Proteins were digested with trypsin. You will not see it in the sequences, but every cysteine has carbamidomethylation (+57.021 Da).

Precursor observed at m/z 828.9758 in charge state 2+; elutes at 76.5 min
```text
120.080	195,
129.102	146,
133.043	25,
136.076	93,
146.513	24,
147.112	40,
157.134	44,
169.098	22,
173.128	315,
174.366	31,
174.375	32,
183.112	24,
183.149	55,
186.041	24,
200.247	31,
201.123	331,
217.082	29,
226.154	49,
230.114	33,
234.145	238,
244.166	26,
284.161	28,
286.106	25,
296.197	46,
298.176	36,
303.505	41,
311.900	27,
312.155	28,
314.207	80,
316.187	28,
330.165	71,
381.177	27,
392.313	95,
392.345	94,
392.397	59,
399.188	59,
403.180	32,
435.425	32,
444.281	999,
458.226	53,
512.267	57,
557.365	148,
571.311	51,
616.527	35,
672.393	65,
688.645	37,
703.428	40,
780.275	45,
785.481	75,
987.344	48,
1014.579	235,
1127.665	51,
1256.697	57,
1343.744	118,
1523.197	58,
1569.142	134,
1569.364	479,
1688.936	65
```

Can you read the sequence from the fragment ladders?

Precursor record: m/z 828.9758 | charge 2+ | neutral mass 1655.937 Da.

The y ladder begins at 19.018 (water plus a proton) and is read from the C-terminus:
y1 147.112: +128.094 = K
y2 234.145: +87.033 = S
y4 444.281: +210.136 = perhaps L/I + P (order unknown)
y5 557.365: +113.084 = L/I
y6 672.393: +115.028 = D
y7 785.481: +113.088 = L/I
y9 1014.579: +229.098 = perhaps Q + T (order unknown)
y10 1127.665: +113.086 = L/I
y11 1256.697: +129.032 = E
y12 1343.744: +87.047 = S
What is left from the last y ion to MH+: 313.20 = residues not identified by this step

b ladder, read from the N-terminal end, beginning with a proton (1.007):
b2 201.123: +200.116 = perhaps L/I + S, or T + V (order unknown)
b3 314.207: +113.084 = L/I

Reading, N- to C-terminus: <gap 200.116>LSEL<gap 229.098>LDL<gap 210.136>SK (unresolved stretches are given as masses). Mass does not tell L from I, so L stands for either.

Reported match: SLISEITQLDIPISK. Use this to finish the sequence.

200.116: SL, 200.116 by calculation
229.098: TQ, 229.106 by calculation
210.136: PI, 210.137 by calculation
Peptide mass: 1655.935 Da (calculated).

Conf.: 99%
Fragment matches: [(129.102, "y1-H2O"), (147.112, "y1"), (173.128, "a2"), (183.112, "b2-H2O"), (201.123, "b2"), (217.082, "int SE"), (230.114, "int TQ"), (234.145, "y2"), (296.197, "b3-H2O"), (298.176, "int PIS"), (312.155, "int ISE-H2O"), (314.207, "b3"), (330.165, "int ISE"), (444.281, "y4"), (458.226, "int TQLD"), (512.267, "b5-H2O"), (557.365, "y5"), (672.393, "y6"), (785.481, "y7"), (1014.579, "y9"), (1127.665, "y10"), (1256.697, "y11"), (1343.744, "y12")]